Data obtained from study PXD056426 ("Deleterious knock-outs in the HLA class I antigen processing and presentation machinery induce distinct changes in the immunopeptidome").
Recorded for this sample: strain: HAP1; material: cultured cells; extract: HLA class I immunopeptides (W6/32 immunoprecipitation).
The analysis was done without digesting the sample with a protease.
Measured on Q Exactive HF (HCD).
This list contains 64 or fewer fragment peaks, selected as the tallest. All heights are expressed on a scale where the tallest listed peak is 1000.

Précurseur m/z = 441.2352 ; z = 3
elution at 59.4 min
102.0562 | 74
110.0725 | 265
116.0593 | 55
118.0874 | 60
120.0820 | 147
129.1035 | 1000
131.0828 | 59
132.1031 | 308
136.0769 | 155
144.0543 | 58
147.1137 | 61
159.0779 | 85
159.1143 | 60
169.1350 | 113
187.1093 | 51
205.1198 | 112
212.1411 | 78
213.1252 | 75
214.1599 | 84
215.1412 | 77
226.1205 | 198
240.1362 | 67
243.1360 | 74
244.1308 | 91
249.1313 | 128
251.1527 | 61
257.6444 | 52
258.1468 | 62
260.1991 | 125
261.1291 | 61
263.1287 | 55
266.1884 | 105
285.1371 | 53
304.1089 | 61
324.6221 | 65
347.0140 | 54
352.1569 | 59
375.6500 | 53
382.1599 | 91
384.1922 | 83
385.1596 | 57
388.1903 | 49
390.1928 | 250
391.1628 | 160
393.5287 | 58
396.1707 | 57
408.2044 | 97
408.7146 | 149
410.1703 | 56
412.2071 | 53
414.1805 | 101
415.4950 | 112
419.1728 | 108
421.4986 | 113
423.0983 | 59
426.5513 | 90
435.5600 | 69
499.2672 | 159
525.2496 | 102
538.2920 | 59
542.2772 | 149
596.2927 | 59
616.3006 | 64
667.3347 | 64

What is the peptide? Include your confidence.
* KEFHLEYDKL	firm

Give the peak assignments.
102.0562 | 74 imm(E)
110.0725 | 265 imm(H)
116.0593 | 55 n/a
118.0874 | 60 n/a
120.0820 | 147 imm(F)
129.1035 | 1000 n/a
131.0828 | 59 n/a
132.1031 | 308 y1
136.0769 | 155 imm(Y)
144.0543 | 58 n/a
147.1137 | 61 n/a
159.0779 | 85 n/a
159.1143 | 60 n/a
169.1350 | 113 n/a
187.1093 | 51 n/a
205.1198 | 112 n/a
212.1411 | 78 n/a
213.1252 | 75 n/a
214.1599 | 84 n/a
215.1412 | 77 n/a
226.1205 | 198 n/a
240.1362 | 67 b2-H2O
243.1360 | 74 n/a
244.1308 | 91 n/a
249.1313 | 128 n/a
251.1527 | 61 n/a
257.6444 | 52 n/a
258.1468 | 62 b2
260.1991 | 125 y2
261.1291 | 61 n/a
263.1287 | 55 b4-NH3++
266.1884 | 105 n/a
285.1371 | 53 n/a
304.1089 | 61 n/a
324.6221 | 65 n/a
347.0140 | 54 n/a
352.1569 | 59 n/a
375.6500 | 53 n/a
382.1599 | 91 n/a
384.1922 | 83 b6-NH3++
385.1596 | 57 n/a
388.1903 | 49 b3-NH3
390.1928 | 250 n/a
391.1628 | 160 n/a
393.5287 | 58 n/a
396.1707 | 57 int EFH-H2O
408.2044 | 97 n/a
408.7146 | 149 n/a
410.1703 | 56 n/a
412.2071 | 53 n/a
414.1805 | 101 int EFH
415.4950 | 112 n/a
419.1728 | 108 n/a
421.4986 | 113 n/a
423.0983 | 59 n/a
426.5513 | 90 n/a
435.5600 | 69 p-NH3+++
499.2672 | 159 n/a
525.2496 | 102 b4-NH3
538.2920 | 59 y4
542.2772 | 149 b4
596.2927 | 59 n/a
616.3006 | 64 n/a
667.3347 | 64 y5

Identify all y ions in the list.
y1, y2, y4 and y5.